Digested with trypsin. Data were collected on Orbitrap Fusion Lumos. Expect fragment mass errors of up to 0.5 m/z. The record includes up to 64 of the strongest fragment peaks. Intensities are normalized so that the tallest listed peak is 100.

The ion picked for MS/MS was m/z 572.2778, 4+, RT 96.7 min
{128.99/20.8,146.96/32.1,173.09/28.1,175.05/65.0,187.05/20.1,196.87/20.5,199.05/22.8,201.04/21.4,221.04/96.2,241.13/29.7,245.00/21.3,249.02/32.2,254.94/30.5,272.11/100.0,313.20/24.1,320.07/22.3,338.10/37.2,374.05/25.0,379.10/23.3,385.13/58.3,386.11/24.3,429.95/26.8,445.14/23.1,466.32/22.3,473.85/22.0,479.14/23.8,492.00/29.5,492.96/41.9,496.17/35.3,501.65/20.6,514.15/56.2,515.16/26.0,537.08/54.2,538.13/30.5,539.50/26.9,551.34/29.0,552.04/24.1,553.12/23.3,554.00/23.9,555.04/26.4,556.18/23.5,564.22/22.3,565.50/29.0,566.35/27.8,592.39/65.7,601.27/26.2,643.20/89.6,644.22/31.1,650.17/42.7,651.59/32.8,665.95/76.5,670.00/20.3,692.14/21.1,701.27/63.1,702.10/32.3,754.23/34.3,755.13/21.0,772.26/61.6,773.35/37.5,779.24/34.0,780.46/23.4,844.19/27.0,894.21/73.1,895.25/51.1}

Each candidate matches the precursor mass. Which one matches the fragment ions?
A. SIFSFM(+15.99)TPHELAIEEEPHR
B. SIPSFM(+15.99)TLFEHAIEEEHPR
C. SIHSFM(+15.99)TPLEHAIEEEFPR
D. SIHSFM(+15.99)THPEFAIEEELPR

Answer: D
Matched b and y ion counts: 4 for A, 8 for B, 8 for C and 15 for D.

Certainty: almost certain
Assigned peaks: y1 +R (175.05); y2 +P (272.11); y3 +L (385.13); y4 +E (514.15); y5 +E (643.20); y6 +E (772.26); y9^2 +FAI (552.04); b2 +SI (201.04); b3 +H (338.10); b10^2 (592.39); b11^2 +F (665.95); b12^2 +A (701.27); b3-H2O (320.07); a2 (173.09); b8^2 or y8^2 (479.14); y4 iso1 (515.16); y5 iso1 (644.22); y6 iso1 (773.35)